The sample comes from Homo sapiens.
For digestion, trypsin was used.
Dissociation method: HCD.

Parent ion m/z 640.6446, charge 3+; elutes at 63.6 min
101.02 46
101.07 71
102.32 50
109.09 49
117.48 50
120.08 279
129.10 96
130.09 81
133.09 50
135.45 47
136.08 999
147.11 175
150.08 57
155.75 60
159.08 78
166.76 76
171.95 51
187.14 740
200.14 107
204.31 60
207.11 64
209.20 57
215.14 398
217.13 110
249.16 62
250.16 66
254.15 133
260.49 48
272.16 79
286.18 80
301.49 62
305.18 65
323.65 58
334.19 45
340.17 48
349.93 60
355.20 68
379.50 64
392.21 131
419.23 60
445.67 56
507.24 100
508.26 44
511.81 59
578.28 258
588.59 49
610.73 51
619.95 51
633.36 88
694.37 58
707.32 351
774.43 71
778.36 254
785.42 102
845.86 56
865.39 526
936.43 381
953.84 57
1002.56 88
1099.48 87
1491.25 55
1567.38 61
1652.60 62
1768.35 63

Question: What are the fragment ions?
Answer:
147.11 y1
305.18 y3
392.21 y4
507.24 y5
578.28 y6
707.32 y7
778.36 y8
865.39 y9
936.43 y10
1099.48 y11
215.14 b2
286.18 b3
633.36 b6
129.10 y1-H2O
130.09 y1-NH3
200.14 y2-H2O
355.20 b4-H2O
187.14 a2
159.08 internal AS
254.15 internal LAS-H2O
272.16 internal LAS
419.23 internal ASLF
120.08 imm(F)
136.08 imm(Y)

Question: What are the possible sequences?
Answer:
1. TLASLFSTYASAEADSSAK [99%]

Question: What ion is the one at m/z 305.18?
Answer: The signal at m/z 305.18 is annotated y3: the last 3 residues (SAK), charge 1+.

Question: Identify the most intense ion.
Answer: The peak at m/z 136.08 is assigned to imm(Y), which represents the immonium ion of tyrosine.